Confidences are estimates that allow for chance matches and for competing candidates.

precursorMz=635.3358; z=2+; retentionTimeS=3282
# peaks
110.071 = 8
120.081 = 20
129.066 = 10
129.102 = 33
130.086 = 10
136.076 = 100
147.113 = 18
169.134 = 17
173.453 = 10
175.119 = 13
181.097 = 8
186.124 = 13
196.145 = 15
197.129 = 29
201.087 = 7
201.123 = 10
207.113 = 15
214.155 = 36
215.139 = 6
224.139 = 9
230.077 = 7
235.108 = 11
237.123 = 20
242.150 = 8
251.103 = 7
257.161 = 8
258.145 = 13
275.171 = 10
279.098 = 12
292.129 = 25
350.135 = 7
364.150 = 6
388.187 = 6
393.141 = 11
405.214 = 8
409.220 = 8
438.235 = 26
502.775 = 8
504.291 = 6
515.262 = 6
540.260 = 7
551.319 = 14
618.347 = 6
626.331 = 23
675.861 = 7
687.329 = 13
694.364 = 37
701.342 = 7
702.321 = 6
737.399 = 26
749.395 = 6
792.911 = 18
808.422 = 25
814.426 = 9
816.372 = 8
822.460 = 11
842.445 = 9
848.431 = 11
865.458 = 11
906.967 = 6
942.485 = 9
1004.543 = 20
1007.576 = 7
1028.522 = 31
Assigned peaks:
- y1, 147.11
- y2, 275.17
- y3, 438.24
- y4, 551.32
- y5, 737.40
- y6, 865.46
- y7, 1028.52
- b2, 242.15
- b3, 405.21
- y1-18, 129.10
- y1-17, 130.09
- y2-18, 257.16
- y2-17, 258.15
- y6-17, 848.43
- b2-18, 224.14
- b3-17, 388.19
- b4-18, 515.26
- b5-18, 701.34
- b5-17, 702.32
- b6-18, 814.43
- a2, 214.16
- p-18^2, 626.33
- YQ internal, 292.13
- Y immonium, 136.08
Possible peptides:
- QIYQWLYQK, probability 0.99
Chemical formula: C62H88N14O15
Calculated monoisotopic mass: 1268.6554 Da
Mass error: +1.3 ppm
Share of listed intensity explained: 49%
Cleavages seen: 7 of 8
Precursor neutral mass: 1268.657 Da
Order not shown by the fragments: Q1-I2
Apparently also in the isolation window: YDNVYAEVSFDIDGKKPGHVER, 4+, precursor 635.31. Ions: y1 175.12, b2 279.10, b3 393.14, y6 694.36, y7 822.46, y9 1007.58

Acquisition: Species listed for the study: Sulfurospirillum multivorans and Sulfurospirillum cavolei NBRC 109482. Sample details: material: cells; extract: crude extract, short SDS gel cleanup. Protein digestion was performed with trypsin. Fragmentation: HCD; instrument: Orbitrap Fusion.